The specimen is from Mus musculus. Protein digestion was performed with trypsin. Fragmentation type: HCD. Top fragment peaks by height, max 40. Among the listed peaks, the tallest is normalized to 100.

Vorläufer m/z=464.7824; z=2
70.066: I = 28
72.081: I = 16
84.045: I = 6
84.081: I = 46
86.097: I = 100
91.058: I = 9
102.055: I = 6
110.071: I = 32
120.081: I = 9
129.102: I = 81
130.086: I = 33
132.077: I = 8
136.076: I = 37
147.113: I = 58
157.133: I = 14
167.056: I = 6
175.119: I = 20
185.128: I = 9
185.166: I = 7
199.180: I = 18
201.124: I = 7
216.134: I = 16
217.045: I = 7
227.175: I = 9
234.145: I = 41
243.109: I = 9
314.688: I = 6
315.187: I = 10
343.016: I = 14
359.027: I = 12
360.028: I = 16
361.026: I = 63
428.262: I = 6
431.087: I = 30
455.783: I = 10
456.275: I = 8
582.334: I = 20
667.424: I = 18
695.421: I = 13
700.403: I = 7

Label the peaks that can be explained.
147.113 is y1 +K, 234.145 is y2 +S, 428.262 is b4, 582.334 is b6 +PG, 695.421 is b7 +L, 129.102 is y1-H2O, 130.086 is y1-NH3, 216.134 is y2-H2O, 667.424 is a7, 70.066 is imm P, 84.081 is imm K-NH3, 86.097 is imm L/I

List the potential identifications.
RLTGPGLSK
Estimated confidence: 99%

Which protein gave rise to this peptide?
Marginal zone B- and B1-cell-specific protein (Mzb1, Q9D8I1), residues 111 to 119.

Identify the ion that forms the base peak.
The ion observed at m/z 86.097 is imm L/I. It represents the immonium ion of leucine or isoleucine.

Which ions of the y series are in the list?
y1 and y2.